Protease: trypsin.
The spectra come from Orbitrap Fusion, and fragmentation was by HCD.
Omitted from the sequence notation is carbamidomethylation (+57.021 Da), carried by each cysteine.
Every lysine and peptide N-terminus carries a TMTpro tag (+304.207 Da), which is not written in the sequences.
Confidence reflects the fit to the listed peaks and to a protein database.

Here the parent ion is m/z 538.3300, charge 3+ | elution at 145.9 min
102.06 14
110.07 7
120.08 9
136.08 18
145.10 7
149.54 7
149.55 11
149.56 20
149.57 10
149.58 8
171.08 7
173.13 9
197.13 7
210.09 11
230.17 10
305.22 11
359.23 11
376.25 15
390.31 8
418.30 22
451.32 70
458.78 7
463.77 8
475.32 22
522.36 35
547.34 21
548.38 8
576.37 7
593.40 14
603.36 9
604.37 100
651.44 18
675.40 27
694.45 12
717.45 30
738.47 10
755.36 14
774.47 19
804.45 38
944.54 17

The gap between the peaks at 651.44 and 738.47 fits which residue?
For a gap of 87.03, the match is serine (S), with residue mass 87.03.

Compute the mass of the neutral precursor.
It comes to 1611.968 Da, via (m/z − 1.00728) × 3.

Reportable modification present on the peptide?
Nope.

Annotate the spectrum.
y1 +K 451.32 | y3 +LS 651.44 | y4 +S 738.47 | b1 +A 376.25 | b2 +V 475.32 | b3 +E 604.37 | b4 +I 717.45 | b5 +G 774.47 | b7-H2O 944.54 | a3 576.37 | imm. E 102.06 | intact tag 305.22

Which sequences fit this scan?
AVEIGTSLSK (firm)

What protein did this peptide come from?
Fanconi anemia group I protein homolog (Fanci, Q8K368), residues 403 to 412.